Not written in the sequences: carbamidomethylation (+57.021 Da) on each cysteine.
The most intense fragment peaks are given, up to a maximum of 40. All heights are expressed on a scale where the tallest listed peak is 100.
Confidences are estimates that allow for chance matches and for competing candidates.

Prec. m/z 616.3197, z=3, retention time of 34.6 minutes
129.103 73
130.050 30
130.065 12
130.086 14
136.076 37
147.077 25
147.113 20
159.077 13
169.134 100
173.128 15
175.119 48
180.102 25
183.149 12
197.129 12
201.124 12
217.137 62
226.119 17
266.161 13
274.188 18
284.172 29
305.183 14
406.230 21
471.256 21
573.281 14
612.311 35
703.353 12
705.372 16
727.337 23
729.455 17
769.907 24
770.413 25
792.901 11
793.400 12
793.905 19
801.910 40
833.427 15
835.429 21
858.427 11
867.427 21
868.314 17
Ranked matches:
  LMSFRPIKM[+15.9949]DAQEHK (prob. 35%)
Neutral mass: 1845.937 Da
Interpreted peaks: {"129.103": "y1-H2O", "130.086": "y1-NH3", "147.113": "y1", "217.137": "a2", "266.161": "y2-H2O", "284.172": "y2", "612.311": "y5", "727.337": "y6", "769.907": "y13-CH4SO++", "770.413": "y13-CH4SO++ 13C", "792.901": "y13-H2O++", "793.400": "y13-NH3++", "793.905": "y13-NH3++ 13C", "801.910": "y13++", "835.429": "y14-CH4SO++", "858.427": "y14-H2O++", "867.427": "y14++"}

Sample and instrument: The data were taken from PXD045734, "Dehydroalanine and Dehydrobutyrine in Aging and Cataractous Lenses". Taxon: Homo sapiens. Conditions of this sample: material: lens fiber cells; extract: urea-insoluble fraction; lens region: inner nucleus. The peptides come from proteins digested with trypsin. The instrument was Q Exactive, and the fragmentation method was HCD.